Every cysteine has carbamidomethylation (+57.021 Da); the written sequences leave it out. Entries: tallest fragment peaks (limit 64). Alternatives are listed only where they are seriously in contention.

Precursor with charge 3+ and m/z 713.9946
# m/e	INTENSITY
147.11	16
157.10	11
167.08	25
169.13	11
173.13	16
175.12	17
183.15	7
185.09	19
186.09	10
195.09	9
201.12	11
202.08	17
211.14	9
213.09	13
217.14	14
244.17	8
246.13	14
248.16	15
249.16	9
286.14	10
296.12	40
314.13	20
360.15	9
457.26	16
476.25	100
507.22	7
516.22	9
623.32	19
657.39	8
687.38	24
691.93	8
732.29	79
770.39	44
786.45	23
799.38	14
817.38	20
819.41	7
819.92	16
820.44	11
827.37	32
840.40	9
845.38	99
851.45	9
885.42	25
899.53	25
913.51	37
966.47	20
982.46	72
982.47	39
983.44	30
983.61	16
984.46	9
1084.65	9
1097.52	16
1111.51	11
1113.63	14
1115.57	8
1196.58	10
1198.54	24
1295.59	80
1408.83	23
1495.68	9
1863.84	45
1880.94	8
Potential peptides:
1) GHGTYSEIPSEPDFFPMTK (99%)
PTMs: none
Elemental formula: C97H138N22O31S
Calculated monoisotopic mass: 2138.9619 Da
Source protein: Phosducin domain-containing protein (NEMVEDRAFT_v1g115443, A7SEK3)
Residues: 60-78
Residues the ladder does not order: G1-H2, G3-Y5, S6-E7, P16-M17
Fragment annotation:
y1 147.11
int PS-CO 157.10
int PS-H2O 167.08
int IP-CO 183.15
int PS 185.09
b2 195.09
int IP 211.14
int PD 213.09
y2 248.16
int PSE-H2O 296.12
int PSE 314.13
int PDF 360.15
y4 476.25
int PDFF 507.22
b5 516.22
y5 623.32
b7 732.29
y6 770.39
a8 817.38
b8-H2O 827.37
b8 845.38
y7 885.42
y8 982.47
y9 1111.51
y10 1198.54
y11 1295.59

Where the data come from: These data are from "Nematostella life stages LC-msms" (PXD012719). Taxon: Nematostella vectensis. Protein cleavage by trypsin. Instrument | Q Exactive. Multiply charged fragments may be listed at their singly charged m/z, since the data were charge-deconvoluted.